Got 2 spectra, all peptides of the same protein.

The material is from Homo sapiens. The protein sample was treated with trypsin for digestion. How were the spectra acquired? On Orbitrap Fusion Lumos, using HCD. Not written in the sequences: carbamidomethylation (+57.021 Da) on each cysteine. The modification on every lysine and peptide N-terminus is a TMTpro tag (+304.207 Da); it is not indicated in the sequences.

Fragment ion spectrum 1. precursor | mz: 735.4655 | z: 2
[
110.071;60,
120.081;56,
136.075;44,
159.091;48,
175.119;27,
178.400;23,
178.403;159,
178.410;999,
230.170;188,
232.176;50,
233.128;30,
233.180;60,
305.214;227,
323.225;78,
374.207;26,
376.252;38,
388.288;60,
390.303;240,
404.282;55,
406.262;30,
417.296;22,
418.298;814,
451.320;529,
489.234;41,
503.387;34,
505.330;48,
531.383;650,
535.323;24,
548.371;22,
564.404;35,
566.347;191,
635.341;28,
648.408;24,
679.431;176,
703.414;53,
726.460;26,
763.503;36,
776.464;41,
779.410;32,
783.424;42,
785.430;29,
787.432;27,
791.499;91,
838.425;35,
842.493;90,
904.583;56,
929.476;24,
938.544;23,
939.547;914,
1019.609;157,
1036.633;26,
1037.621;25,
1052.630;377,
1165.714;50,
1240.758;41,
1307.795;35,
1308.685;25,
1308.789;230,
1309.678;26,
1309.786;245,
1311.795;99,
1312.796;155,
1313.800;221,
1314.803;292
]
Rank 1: ILPYLDK
Chance of being right: 99%
Could also be: -
Assignments:
  136.075 imm. Y
  305.214 tag ion
  374.207 internal-LPY
  390.303 a1
  418.298 b1
  451.320 y1
  489.234 internal-PYLD
  503.387 a2
  531.383 b2
  566.347 y2
  679.431 y3
  726.460 precursor-H2O++
  763.503 a4
  791.499 b4
  842.493 y4
  904.583 b5
  939.547 y5
  1019.609 b6
  1052.630 y6

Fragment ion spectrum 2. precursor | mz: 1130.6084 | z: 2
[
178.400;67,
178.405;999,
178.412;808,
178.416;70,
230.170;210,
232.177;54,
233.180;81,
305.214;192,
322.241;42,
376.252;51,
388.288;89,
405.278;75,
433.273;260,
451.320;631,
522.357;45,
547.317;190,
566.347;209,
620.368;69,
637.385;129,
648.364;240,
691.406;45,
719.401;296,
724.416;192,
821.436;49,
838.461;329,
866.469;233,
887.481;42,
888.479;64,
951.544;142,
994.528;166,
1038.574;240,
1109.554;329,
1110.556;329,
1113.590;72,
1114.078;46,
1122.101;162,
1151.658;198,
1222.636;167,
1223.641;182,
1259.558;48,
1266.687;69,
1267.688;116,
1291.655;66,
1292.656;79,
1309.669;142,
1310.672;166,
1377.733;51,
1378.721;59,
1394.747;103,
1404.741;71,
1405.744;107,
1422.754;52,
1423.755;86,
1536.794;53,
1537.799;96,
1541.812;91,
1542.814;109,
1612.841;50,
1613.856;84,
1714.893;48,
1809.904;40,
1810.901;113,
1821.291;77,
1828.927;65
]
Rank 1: QNTAFQDLSINSADK
Chance of being right: 99%
Could also be: -
Assignments:
  305.214 tag ion
  405.278 a1
  433.273 b1
  451.320 y1
  547.317 b2
  566.347 y2
  620.368 a3
  637.385 y3
  648.364 b3
  691.406 a4
  719.401 b4
  724.416 y4
  821.436 y5-NH3
  838.461 y5
  866.469 b5
  951.544 y6
  994.528 b6
  1038.574 y7
  1109.554 b7
  1110.556 b7 isotope
  1122.101 precursor-NH3++
  1151.658 y8
  1222.636 b8
  1223.641 b8 isotope
  1266.687 y9
  1291.655 b9-H2O
  1292.656 b9-NH3
  1309.669 b9
  1310.672 b9 isotope
  1394.747 y10
  1404.741 b10-H2O
  1405.744 b10-H2O isotope
  1422.754 b10
  1423.755 b10 isotope
  1536.794 b11
  1537.799 b11 isotope
  1541.812 y11
  1542.814 y11 isotope
  1612.841 y12
  1613.856 y12 isotope
  1809.904 b14
  1810.901 y14-NH3

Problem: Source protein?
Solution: Outer kinetochore KNL1 complex subunit KNL1 (KNL1, Q8NG31).